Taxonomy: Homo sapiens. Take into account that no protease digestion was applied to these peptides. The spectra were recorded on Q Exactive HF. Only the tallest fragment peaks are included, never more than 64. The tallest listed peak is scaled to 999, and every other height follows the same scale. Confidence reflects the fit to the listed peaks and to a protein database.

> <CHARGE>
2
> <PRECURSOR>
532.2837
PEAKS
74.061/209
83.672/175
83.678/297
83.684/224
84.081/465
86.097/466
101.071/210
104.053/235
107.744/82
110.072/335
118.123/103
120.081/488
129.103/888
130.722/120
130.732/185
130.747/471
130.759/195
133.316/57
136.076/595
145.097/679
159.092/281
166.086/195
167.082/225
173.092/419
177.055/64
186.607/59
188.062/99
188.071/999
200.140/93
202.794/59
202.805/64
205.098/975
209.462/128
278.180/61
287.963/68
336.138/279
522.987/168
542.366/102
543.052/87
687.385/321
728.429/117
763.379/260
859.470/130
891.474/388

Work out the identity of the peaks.
74.06: a_1 | 84.08: K-NH3 immonium | 86.10: L/I immonium | 104.05: M immonium | 145.10: a_2 | 159.09: W immonium | 173.09: b_2 | 205.10: y_1 | 336.14: y_2 | 542.37: b_5 | 728.43: b_7 | 763.38: y_6 | 859.47: b_8 | 891.47: y_7

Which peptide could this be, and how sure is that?
TAKKLGEMW
Est. probability: 0.99

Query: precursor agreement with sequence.
Error -0.3 ppm vs. calculated m/z 532.2839.